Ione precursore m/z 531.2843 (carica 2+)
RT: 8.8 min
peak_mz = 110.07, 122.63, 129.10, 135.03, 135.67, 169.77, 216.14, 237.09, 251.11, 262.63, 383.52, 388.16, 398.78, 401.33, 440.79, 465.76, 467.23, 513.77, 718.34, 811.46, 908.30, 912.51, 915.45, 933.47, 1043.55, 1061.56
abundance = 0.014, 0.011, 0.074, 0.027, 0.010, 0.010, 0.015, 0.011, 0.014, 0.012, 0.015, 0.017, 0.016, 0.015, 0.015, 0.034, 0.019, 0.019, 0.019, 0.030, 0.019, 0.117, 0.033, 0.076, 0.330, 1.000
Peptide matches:
1. KSKMKAHTM: confident, 99%
Modifications: none
Elemental formula: C44H80N14O12S2
Calculated mass: 1060.5522 Da
Explained intensity: 69%
Cleavages seen: 6 of 8
Observed mass: 1060.554 Da
Residues the ladder does not order: M4-A6
Annotated peaks: 110.07 H immonium; 216.14 b2; 251.11 y2; 388.16 y3; 467.23 y8²⁺; 718.34 y6; 811.46 b7; 912.51 b8; 915.45 y8-H2O; 933.47 y8; 1061.56 precursor

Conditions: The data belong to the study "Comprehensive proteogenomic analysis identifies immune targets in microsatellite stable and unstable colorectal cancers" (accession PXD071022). The sample was obtained from Homo sapiens. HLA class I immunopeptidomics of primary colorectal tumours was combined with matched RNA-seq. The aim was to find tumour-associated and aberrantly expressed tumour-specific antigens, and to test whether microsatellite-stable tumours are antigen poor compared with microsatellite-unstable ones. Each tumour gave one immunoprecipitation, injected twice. Experimental condition: material: primary tumor tissue (colon); clinical group: colorectal adenocarcinoma; extract: HLA class I peptides (W6/32 immunoprecipitation). Digestion: none; peptides measured without protease treatment. Instrument for these spectra: Orbitrap Ascend.